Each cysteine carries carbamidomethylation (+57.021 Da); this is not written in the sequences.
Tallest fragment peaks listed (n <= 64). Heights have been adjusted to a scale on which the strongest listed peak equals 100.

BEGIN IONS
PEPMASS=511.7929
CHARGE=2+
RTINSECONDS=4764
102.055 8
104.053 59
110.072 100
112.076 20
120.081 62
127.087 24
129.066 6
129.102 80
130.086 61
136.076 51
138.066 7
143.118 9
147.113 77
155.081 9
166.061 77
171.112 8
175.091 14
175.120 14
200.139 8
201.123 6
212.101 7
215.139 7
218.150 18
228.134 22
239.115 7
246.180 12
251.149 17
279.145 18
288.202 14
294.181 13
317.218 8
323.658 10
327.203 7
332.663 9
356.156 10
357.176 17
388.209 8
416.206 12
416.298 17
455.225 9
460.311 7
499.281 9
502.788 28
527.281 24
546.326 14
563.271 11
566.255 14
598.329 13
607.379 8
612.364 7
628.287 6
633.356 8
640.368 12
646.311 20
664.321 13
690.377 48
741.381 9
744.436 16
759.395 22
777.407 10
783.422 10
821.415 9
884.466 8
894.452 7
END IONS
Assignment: [+27.9949]-HLHFTLVK
Match confidence: probable, 85%
Alternative assignments: something unlisted - unlikely, 15%
Modified residues: formylation on the N-terminus
Mass error: +0.3 ppm
Bonds covered: 7 of 7
Neutral mass: 1021.571 Da
Residues the ladder does not order: none
Identified fragments: 147.11: y(1) | 246.18: y(2) | 460.31: y(4) | 607.38: y(5) | 744.44: y(6) | 166.06: b(1) | 279.15: b(2) | 416.21: b(3) | 563.27: b(4) | 664.32: b(5) | 332.66: b(5) 2+ | 777.41: b(6) | 129.10: y(1)-H2O | 130.09: y(1)-NH3 | 646.31: b(5)-H2O | 323.66: b(5)-H2O 2+ | 759.40: b(6)-H2O | 138.07: a(1) | 251.15: a(2) | 388.21: a(3) | 502.79: p-H2O 2+ | 215.14: TL internal | 110.07: Imm-H | 120.08: Imm-F

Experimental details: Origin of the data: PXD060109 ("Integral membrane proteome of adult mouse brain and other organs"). The specimen is from Mus musculus. Conditions of this sample: genotype: wild type; material: skeletal muscle; extract: integral membrane fraction (carbonate-extracted); time: adult. Proteins were cut into peptides with trypsin.